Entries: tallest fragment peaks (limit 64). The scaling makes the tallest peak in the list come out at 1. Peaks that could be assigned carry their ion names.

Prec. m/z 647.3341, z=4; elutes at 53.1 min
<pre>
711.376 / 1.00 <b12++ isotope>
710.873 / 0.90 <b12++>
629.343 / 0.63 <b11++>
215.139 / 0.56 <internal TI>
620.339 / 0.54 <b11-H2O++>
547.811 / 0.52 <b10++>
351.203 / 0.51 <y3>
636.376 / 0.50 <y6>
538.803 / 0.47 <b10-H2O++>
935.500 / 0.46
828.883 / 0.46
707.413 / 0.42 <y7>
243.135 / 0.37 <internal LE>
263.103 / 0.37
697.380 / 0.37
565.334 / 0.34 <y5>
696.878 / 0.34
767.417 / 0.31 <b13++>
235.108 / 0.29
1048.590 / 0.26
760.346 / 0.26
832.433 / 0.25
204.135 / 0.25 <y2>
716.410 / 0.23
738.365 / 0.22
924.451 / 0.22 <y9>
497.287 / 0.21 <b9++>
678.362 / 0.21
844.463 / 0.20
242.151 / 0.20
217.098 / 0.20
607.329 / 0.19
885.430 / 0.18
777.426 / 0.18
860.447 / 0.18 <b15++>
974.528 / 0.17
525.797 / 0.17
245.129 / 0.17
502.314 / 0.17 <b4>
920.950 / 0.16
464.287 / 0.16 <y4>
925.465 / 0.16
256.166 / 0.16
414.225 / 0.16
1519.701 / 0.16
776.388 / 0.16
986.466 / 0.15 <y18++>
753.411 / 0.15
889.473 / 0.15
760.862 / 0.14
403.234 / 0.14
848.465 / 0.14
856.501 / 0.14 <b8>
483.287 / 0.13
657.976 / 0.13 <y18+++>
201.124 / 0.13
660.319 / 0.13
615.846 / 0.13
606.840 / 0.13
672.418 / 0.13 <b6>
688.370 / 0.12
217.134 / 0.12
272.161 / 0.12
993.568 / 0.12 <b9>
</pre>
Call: RVFVLGPSHTYYLEGC[Carbamidomethyl]AATIFGK (high)
Modifications: carbamidomethylation on C16; Chemical formula: C120H180N30O32S; Share of listed intensity explained: 52%; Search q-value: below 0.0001; From protein: Chromosome 1, complete genome (FG00949.1, I1RBM1); Organism: Gibberella zeae; Stretches of unproven order: R1-V4, P7-S8, G22-K23

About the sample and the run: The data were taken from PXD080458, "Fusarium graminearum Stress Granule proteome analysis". The sample was prepared from Fusarium graminearum. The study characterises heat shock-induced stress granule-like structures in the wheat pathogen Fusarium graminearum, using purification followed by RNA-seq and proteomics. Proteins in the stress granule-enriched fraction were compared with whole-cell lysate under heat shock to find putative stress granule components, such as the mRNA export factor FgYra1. Stress granule-enriched fraction separated by SDS-PAGE; bands excised and trypsin digested; EASY-nLC-1000 with PepMap C18, 90 min gradient; Q Exactive, positive mode, data-dependent top-10 HCD. Digestion of the proteins employed trypsin. The spectra were recorded on Q Exactive.